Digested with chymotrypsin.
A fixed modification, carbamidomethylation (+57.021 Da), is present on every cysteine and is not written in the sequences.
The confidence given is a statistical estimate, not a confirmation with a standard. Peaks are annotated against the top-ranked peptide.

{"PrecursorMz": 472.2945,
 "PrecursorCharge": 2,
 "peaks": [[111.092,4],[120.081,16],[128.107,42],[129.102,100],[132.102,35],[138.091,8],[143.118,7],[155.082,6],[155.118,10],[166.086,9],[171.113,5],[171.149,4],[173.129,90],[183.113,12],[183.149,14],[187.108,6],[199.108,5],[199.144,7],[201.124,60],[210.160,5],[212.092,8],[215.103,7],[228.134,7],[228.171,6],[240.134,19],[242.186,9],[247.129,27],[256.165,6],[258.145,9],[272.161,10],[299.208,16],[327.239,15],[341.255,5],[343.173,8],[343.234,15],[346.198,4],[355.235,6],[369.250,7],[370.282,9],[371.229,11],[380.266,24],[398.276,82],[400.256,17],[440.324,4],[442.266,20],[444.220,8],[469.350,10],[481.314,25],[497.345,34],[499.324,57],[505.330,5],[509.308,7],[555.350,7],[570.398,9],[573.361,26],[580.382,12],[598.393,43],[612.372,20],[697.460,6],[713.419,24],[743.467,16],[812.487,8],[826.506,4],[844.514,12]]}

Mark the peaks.
mz,ion
132.10,y1 +L
247.13,y2 +D
346.20,y3 +V
573.36,y5 +KV
743.47,y7 +GI
844.51,y8 +T
201.12,b2 +VT
258.15,b3 +G
371.23,b4 +I
499.32,b5 +K
598.39,b6 +V
697.46,b7 +V
812.49,b8 +D
555.35,y5-H2O
826.51,y8-H2O
183.11,b2-H2O
240.13,b3-H2O
481.31,b5-H2O
580.38,b6-H2O
173.13,a2
343.23,a4
570.40,a6
143.12,GI-CO internal
171.11,GI internal
171.15,VV-CO internal
187.11,VD-CO internal
199.14,VV internal
215.10,VD internal
228.17,KV internal
242.19,IK internal
272.16,TGI internal
299.21,GIK internal
327.24,KVV internal
341.26,IKV internal
398.28,GIKV internal
400.26,TGIK internal
440.32,IKVV internal
442.27,KVVD internal

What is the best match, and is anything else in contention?
VTGIKVVDL
Certainty: confident
Alternative assignments: none found

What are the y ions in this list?
y1, y2, y3, y5, y7 and y8.